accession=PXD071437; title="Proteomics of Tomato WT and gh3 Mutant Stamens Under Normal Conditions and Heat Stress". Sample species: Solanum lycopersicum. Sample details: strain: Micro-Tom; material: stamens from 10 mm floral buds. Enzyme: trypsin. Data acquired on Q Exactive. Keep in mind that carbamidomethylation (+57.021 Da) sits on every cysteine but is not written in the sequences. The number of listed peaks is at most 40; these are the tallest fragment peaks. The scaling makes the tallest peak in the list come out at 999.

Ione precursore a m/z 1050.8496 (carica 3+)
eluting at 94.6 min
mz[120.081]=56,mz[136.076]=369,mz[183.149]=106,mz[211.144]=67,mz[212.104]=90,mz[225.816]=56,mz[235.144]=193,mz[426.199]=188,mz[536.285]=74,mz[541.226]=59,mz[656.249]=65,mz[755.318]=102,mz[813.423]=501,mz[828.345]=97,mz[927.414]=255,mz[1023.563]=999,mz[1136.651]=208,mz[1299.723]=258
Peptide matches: {"VYGSYEEVVDDPNVDAVYLPLPTSLHMK": 0.60, "other": 0.40}
Precursor neutral mass: 3149.527 Da
Matched peaks: 1023.563 y9 | 813.423 y7 | 136.076 Y immonium | 1299.723 y11 | 927.414 b8 | 1136.651 y10 | 235.144 a2 | 426.199 int DPNV | 183.149 int LP-CO | 828.345 b7 | 212.104 int PN | 536.285 int PTSLH | 211.144 int LP